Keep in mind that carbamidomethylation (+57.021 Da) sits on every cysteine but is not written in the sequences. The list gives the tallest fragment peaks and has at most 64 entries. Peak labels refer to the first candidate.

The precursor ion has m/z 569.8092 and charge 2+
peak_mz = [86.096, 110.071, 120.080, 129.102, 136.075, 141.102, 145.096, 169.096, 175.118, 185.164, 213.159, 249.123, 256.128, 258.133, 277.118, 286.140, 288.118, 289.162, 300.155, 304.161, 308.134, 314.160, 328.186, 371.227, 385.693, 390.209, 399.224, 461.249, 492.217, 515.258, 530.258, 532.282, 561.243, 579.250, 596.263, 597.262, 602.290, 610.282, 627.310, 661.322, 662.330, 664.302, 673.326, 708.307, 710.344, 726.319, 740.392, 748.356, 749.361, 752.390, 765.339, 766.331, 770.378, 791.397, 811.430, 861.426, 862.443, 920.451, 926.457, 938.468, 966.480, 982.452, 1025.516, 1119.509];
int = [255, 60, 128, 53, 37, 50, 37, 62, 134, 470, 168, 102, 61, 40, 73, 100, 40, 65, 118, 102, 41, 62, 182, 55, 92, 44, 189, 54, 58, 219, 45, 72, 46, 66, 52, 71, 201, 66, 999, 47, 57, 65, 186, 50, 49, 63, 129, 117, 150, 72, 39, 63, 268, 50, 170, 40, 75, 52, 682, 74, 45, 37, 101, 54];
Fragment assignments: 175.118 y1, 304.161 y2, 530.258 y4, 627.310 y5, 314.160 y5++, 740.392 y6, 811.430 y7, 926.457 y8, 1025.516 y9, 213.159 b2, 328.186 b3, 399.224 b4, 610.282 y5-NH3, 185.164 a2, 371.227 a4, 286.140 VDA internal, 300.155 DAL internal, 86.096 imm L/I
Peptide: IVDALPPEER (firm)
Modified residues: none | Monoisotopic mass: 1137.6030 Da | Mass error: +0.8 ppm | Explained intensity: 54% | Protein's organism: Toxoplasma gondii | Residues whose order the peaks leave open: P7-E8
Likely interfering peptide: EFLSEAASAGR/2 at m/z 569.28, with 277.118 b2, 390.209 y4, 461.249 y5, 532.282 y6, 661.322 y7, 748.356 b7

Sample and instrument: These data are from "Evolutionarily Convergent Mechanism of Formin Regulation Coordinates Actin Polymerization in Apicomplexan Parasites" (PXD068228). The sample was taken from Toxoplasma gondii ME49. Experimental condition: strain: ME49; extract: in-gel tryptic digest. Protein digestion was performed with trypsin. MS/MS acquired on Orbitrap Eclipse.